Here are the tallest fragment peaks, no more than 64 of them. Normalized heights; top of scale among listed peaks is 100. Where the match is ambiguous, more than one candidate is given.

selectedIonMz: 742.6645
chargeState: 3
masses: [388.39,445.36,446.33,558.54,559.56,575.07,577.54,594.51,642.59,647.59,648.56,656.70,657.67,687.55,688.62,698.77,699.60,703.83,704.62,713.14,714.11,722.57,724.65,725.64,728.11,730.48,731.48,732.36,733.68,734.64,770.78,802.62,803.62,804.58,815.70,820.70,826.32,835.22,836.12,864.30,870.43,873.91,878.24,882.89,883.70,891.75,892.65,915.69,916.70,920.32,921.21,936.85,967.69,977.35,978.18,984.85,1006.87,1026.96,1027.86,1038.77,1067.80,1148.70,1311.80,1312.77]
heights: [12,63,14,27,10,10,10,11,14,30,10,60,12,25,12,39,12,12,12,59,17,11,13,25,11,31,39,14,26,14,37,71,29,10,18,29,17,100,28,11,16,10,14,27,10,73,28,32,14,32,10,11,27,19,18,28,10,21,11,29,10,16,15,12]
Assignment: MTGSEHNDEFYIDEIGNVR (prob. 90%)
Molecular formula: C94H140N26O35S | Theoretical neutral mass: 2224.9695 Da | Precursor error: +1.0 ppm | Explained intensity: 51% | Bonds covered: 8 of 18 | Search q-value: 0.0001 | Neutral mass: 2224.972 Da
Marked peaks: b14++ = 835.22; b15++ = 891.75; y7 = 802.62; y4 = 445.36; b11++ = 656.70; b12++ = 713.14; b13++ = 770.78; b16++ = 920.32; y8 = 915.69; b11-H2O++ = 647.59; y7 isotope = 803.62; y5 = 558.54; y6 = 687.55; b17++ = 977.35; b10 = 1148.70; b11 = 1311.80; y8 isotope = 916.70; y4 isotope = 446.33; y6 isotope = 688.62; b11 isotope = 1312.77; y3 = 388.39; y5 isotope = 559.56; b10++ = 575.07

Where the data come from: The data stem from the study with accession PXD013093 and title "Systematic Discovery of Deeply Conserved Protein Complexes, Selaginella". Sample species: Selaginella moellendorffii. The sample: run type: fraction series; material: green tissue; extract: native protein extract, size exclusion chromatography; fraction: SEC fraction 20. Proteolysis was carried out with trypsin. Instrument used: Orbitrap Fusion Lumos. Fragments were measured at unit resolution, so match them within 0.5 m/z.